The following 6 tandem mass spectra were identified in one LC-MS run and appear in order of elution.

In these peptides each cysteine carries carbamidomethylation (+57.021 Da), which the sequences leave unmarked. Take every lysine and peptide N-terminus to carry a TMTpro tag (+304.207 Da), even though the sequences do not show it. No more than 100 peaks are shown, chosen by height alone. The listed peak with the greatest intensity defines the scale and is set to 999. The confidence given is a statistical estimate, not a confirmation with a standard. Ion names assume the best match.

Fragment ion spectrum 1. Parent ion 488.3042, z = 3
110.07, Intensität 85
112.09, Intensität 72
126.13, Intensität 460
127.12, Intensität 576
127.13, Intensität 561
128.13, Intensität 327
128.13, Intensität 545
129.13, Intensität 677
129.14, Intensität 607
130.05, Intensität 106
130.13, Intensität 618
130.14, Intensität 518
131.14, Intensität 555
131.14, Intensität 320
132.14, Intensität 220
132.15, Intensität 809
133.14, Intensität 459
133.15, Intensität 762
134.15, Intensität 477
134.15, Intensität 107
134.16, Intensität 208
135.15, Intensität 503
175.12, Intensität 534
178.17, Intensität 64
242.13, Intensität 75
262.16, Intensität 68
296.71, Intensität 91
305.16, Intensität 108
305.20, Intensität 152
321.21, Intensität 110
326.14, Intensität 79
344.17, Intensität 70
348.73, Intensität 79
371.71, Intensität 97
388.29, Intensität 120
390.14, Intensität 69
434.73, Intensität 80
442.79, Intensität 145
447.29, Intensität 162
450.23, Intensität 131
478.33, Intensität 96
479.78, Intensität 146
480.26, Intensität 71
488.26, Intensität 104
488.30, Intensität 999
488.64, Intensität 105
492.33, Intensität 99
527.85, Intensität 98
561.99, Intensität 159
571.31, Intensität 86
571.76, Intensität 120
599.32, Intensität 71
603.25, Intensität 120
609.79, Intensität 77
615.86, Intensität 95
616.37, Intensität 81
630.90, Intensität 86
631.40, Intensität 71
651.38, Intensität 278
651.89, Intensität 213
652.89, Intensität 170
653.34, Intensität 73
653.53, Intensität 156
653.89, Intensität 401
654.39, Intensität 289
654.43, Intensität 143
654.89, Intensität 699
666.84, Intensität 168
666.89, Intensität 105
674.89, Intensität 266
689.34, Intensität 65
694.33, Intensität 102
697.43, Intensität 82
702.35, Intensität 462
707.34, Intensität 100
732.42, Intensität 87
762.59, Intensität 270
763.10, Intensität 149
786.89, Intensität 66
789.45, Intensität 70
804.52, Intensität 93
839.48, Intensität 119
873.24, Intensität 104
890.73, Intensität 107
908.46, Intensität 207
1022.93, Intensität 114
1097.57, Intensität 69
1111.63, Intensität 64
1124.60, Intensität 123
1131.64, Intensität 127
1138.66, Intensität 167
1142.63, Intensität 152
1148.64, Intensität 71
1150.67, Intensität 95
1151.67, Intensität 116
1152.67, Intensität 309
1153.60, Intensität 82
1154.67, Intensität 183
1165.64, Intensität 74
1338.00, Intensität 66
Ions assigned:
y1 +R 175.12
y4 +ASF 480.26
b2 2+ +FK 442.79
b3 2+ +V 492.33
b4 2+ +A 527.85
y2-NH3 305.16
prec 3+ 488.30
R-NH3 immonium 112.09
reporter ion 126.13
reporter ion 127.12
reporter ion 127.13
reporter ion 128.13
reporter ion 128.13
reporter ion 129.13
reporter ion 129.14
reporter ion 130.13
reporter ion 130.14
reporter ion 131.14
reporter ion 131.14
reporter ion 132.14
reporter ion 132.15
reporter ion 133.14
reporter ion 133.15
reporter ion 134.15
reporter ion 134.15
reporter ion 134.16
reporter ion 135.15
prec 3+ isotope 488.64
Ranking: {"FKVASFR": "high, 90%"}
Protein match: Phosphatidylethanolamine-binding protein 1 (PEBP1, P30086)

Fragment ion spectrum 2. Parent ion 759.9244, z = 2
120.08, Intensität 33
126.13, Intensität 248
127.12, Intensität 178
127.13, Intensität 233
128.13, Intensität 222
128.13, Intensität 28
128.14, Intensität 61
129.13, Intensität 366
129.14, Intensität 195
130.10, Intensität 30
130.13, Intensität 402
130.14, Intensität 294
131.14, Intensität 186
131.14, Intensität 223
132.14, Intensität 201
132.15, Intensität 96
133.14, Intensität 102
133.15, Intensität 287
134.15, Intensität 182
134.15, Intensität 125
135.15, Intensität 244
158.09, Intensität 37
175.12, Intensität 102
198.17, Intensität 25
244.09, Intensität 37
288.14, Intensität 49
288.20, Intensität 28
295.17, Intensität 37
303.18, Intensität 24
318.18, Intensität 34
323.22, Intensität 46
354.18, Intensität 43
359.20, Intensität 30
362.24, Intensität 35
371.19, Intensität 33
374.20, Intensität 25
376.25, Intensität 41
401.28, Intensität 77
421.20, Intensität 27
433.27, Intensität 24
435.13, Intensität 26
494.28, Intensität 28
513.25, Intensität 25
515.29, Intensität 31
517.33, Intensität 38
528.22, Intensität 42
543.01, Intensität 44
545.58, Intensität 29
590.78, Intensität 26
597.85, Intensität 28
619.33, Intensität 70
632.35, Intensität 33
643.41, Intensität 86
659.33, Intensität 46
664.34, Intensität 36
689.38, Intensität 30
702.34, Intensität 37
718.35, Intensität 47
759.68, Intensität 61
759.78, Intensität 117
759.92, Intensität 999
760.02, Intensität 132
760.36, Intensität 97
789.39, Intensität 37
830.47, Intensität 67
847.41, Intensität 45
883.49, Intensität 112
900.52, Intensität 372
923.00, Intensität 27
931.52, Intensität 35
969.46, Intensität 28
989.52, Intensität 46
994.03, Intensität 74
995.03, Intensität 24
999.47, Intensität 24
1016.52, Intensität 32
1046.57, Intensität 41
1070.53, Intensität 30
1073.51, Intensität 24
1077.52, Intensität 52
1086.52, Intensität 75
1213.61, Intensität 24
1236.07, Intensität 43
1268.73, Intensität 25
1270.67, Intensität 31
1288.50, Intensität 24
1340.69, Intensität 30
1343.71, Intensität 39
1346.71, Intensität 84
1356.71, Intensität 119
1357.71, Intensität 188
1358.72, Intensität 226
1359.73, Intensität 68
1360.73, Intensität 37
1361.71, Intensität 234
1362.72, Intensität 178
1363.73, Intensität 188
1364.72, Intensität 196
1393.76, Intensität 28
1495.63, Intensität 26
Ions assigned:
y1 +R 175.12
y2 +L 288.20
y3 +L 401.28
y5 +LE 643.41
y7 +QE 900.52
b1 +G 362.24
b2 +A 433.27
b4 +AD 619.33
b7 +QEL 989.52
y1-NH3 158.09
y7-NH3 883.49
prec 2+ 759.92
QEL internal 371.19
reporter ion 126.13
reporter ion 127.12
reporter ion 127.13
reporter ion 128.13
reporter ion 128.13
reporter ion 128.14
reporter ion 129.13
reporter ion 129.14
reporter ion 130.13
reporter ion 130.14
reporter ion 131.14
reporter ion 131.14
reporter ion 132.14
reporter ion 132.15
reporter ion 133.14
reporter ion 133.15
reporter ion 134.15
reporter ion 134.15
reporter ion 135.15
Ranking: {"GAADQELELLR": "very high, 99%"}
Protein match: Adenomatous polyposis coli protein 2 (APC2, O95996)

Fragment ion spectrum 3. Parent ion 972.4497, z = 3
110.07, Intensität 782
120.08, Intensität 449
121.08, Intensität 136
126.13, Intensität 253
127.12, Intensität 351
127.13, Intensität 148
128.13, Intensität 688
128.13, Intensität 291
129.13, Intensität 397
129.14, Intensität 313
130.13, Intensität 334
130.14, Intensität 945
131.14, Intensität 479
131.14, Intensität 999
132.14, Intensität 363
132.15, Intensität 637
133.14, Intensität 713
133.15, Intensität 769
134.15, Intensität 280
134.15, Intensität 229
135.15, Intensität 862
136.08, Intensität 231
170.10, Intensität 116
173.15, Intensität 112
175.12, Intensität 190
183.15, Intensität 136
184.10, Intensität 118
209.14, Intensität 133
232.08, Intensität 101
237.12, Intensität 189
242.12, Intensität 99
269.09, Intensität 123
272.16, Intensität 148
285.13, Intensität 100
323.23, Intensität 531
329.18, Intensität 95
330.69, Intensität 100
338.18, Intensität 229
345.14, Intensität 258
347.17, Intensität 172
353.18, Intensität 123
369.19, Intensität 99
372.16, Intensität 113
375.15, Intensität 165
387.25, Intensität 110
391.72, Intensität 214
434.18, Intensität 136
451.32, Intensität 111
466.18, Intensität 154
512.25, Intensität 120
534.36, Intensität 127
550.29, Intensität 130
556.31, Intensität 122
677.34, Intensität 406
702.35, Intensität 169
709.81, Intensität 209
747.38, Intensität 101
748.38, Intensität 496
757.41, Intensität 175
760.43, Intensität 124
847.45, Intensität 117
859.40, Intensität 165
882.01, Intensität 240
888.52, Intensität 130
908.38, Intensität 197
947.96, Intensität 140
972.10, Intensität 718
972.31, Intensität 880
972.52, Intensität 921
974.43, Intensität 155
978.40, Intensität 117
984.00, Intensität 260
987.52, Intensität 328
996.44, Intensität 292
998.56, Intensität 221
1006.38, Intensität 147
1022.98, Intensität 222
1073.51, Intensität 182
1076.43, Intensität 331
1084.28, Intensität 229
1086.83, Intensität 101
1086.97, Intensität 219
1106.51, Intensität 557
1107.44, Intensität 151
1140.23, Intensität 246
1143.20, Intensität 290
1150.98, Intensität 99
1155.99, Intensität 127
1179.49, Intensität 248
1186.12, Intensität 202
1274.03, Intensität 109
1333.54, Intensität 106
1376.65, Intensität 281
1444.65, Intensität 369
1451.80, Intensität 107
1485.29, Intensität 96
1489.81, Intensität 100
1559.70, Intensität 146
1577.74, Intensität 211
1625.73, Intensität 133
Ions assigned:
y1 +R 175.12
y2 +Y 338.18
y7 859.40
y8 +D 974.43
y9 +V 1073.51
y12 +SFH 1444.65
y13 +D 1559.70
b4 677.34
b5 +A 748.38
b6 +V 847.45
DSAA internal 345.14
FAQ internal 347.17
H immonium 110.07
F immonium 120.08
Y immonium 136.08
reporter ion 126.13
reporter ion 127.12
reporter ion 127.13
reporter ion 128.13
reporter ion 128.13
reporter ion 129.13
reporter ion 129.14
reporter ion 130.13
reporter ion 130.14
reporter ion 131.14
reporter ion 131.14
reporter ion 132.14
reporter ion 132.15
reporter ion 133.14
reporter ion 133.15
reporter ion 134.15
reporter ion 134.15
reporter ion 135.15
Ranking: {"AGDEAVFAQYDSFHVDSAAEYYR": "very high, 99%"}
Protein match: Tenascin-X (TNXB, P22105)

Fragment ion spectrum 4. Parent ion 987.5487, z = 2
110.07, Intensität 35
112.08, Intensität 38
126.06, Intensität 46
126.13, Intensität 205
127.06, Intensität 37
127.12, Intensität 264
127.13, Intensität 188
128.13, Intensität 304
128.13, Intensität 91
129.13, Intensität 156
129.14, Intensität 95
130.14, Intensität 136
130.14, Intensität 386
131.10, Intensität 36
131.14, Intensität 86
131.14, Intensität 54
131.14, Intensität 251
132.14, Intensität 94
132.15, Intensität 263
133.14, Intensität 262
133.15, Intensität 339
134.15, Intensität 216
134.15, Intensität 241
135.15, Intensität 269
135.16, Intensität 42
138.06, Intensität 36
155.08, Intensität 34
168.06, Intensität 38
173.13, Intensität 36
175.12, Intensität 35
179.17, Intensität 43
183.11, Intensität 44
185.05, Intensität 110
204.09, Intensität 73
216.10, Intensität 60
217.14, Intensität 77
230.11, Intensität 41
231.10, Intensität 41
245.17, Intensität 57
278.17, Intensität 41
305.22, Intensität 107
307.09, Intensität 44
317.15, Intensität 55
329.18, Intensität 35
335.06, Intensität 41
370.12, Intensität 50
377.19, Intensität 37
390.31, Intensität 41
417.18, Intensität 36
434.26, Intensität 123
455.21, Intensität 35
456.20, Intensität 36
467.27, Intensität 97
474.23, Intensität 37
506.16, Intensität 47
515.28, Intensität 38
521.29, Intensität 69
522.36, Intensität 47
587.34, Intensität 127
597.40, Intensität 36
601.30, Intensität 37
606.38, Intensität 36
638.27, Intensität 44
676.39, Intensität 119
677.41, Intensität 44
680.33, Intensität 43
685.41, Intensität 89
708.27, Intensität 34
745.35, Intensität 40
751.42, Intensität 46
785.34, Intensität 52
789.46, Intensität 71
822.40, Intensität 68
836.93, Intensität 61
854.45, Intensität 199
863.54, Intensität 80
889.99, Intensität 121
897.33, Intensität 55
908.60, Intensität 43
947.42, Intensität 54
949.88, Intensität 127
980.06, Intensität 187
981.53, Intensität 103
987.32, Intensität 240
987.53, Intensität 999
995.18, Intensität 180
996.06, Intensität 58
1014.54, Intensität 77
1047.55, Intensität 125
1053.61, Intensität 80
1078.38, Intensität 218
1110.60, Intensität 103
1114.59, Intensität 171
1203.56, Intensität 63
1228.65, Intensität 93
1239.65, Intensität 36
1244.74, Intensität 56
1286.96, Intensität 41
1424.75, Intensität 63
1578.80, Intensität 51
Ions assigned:
y2 +AK 522.36
y3 +Y 685.41
b1 +E 434.26
b3 +LE 676.39
b4 +L 789.46
b6 +EE 1047.55
reporter ion 126.13
reporter ion 127.12
reporter ion 127.13
reporter ion 128.13
reporter ion 128.13
reporter ion 129.13
reporter ion 129.14
reporter ion 130.14
reporter ion 130.14
reporter ion 131.14
reporter ion 131.14
reporter ion 131.14
reporter ion 132.14
reporter ion 132.15
reporter ion 133.14
reporter ion 133.15
reporter ion 134.15
reporter ion 134.15
reporter ion 135.15
reporter ion 135.16
Ranking: {"ELELEEELYAK": "high, 90%"}
Protein match: Piezo-type mechanosensitive ion channel component 1 (PIEZO1, Q92508)

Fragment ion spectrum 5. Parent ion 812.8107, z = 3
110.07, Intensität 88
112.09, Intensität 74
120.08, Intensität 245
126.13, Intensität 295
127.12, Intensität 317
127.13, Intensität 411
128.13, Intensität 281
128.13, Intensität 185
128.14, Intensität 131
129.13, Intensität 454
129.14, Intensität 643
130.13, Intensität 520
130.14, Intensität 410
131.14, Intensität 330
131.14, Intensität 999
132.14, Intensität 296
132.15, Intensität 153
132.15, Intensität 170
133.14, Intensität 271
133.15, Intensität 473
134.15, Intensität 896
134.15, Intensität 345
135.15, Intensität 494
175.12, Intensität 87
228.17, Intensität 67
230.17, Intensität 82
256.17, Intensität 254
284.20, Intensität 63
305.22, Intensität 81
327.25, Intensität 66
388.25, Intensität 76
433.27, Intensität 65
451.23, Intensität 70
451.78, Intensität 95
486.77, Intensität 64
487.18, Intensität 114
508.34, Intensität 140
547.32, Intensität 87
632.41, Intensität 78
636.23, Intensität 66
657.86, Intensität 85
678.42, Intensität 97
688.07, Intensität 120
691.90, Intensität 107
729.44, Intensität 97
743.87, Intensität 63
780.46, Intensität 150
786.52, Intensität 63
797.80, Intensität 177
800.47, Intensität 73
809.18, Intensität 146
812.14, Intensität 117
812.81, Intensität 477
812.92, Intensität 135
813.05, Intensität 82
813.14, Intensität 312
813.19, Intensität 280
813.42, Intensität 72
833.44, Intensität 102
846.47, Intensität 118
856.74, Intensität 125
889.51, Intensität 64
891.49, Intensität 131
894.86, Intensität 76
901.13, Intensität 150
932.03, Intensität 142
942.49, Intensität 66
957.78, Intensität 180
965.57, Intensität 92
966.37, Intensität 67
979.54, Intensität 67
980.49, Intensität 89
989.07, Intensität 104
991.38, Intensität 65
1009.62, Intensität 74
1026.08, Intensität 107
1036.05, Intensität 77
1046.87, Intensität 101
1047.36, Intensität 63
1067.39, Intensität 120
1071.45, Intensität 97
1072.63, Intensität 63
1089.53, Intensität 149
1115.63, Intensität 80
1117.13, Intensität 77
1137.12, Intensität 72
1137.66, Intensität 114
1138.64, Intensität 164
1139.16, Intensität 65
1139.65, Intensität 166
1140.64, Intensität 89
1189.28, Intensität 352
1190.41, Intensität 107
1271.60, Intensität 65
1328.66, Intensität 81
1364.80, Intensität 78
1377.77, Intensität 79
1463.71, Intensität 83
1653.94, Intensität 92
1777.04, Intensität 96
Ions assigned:
y1 +R 175.12
y6 1009.62
y9 +NQL 1364.80
y13 1777.04
b1 +Q 433.27
b2 +N 547.32
b5 +LDA 846.47
b7 +LL 1072.63
b12-NH3 2+ 965.57
a3 632.41
prec 3+ 812.81
R-NH3 immonium 112.09
F immonium 120.08
intact tag 305.22
reporter ion 126.13
reporter ion 127.12
reporter ion 127.13
reporter ion 128.13
reporter ion 128.13
reporter ion 128.14
reporter ion 129.13
reporter ion 129.14
reporter ion 130.13
reporter ion 130.14
reporter ion 131.14
reporter ion 131.14
reporter ion 132.14
reporter ion 132.15
reporter ion 132.15
reporter ion 133.14
reporter ion 133.15
reporter ion 134.15
reporter ion 134.15
reporter ion 135.15
prec 3+ isotope 813.14
Ranking: {"QNLDALLNQLKSFPAR": "high, 90%"}
Protein match: Cytoplasmic dynein 1 heavy chain 1 (DYNC1H1, Q14204)

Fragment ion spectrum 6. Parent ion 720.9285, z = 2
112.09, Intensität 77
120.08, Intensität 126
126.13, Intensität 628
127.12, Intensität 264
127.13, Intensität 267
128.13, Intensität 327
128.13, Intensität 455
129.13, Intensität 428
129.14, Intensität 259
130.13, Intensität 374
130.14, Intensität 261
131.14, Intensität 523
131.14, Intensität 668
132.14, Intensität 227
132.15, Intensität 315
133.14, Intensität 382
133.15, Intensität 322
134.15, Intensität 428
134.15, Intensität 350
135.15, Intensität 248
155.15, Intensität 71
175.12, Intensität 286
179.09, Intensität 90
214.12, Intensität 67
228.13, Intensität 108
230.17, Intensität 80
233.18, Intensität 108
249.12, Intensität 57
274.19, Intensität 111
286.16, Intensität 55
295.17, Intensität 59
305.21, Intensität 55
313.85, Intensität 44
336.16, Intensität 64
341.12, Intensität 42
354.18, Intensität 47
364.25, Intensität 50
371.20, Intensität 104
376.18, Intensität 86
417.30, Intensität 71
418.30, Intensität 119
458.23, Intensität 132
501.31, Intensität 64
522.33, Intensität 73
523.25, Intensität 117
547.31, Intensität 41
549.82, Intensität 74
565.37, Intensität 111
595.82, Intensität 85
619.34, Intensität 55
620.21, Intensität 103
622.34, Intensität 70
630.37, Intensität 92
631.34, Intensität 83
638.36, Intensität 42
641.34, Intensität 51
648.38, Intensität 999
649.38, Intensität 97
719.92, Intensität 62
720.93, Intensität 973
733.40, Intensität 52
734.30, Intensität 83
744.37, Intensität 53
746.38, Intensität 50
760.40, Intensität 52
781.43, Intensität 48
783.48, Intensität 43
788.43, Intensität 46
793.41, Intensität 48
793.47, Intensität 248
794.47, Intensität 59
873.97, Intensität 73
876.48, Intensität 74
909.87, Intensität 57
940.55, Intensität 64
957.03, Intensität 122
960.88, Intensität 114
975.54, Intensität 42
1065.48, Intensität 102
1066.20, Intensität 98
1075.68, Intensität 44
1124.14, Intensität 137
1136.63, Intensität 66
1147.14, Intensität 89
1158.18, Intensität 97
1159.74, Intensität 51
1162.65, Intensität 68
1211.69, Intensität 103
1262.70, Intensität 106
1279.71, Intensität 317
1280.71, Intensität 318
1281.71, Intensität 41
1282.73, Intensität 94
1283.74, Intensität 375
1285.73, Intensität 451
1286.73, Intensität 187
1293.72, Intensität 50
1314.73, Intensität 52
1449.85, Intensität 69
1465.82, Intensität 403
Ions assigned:
y1 +R 175.12
y2 +V 274.19
y4 +LN 501.31
y5 +F 648.38
y7 +LD 876.48
b1 +L 418.30
b2 +F 565.37
b4 +LD 793.47
b5 +F 940.55
y3-NH3 371.20
y6-NH3 746.38
prec 2+ 720.93
FLD internal 376.18
FLDF internal 523.25
R-NH3 immonium 112.09
F immonium 120.08
intact tag 305.21
reporter ion 126.13
reporter ion 127.12
reporter ion 127.13
reporter ion 128.13
reporter ion 128.13
reporter ion 129.13
reporter ion 129.14
reporter ion 130.13
reporter ion 130.14
reporter ion 131.14
reporter ion 131.14
reporter ion 132.14
reporter ion 132.15
reporter ion 133.14
reporter ion 133.15
reporter ion 134.15
reporter ion 134.15
reporter ion 135.15
y5 isotope 649.38
b4 isotope 794.47
Ranking: {"LFLDFLNVR": "very high, 99%"}
Protein match: Sorting nexin-24 (SNX24, Q9Y343)

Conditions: Organism(s): Homo sapiens. Sample details: run type: fraction series; material: spinal cord tissue; extract: high-pH reversed-phase peptide fraction; fraction: 49. Digested with trypsin. Mass spectrometer Orbitrap Astral, fragmentation HCD.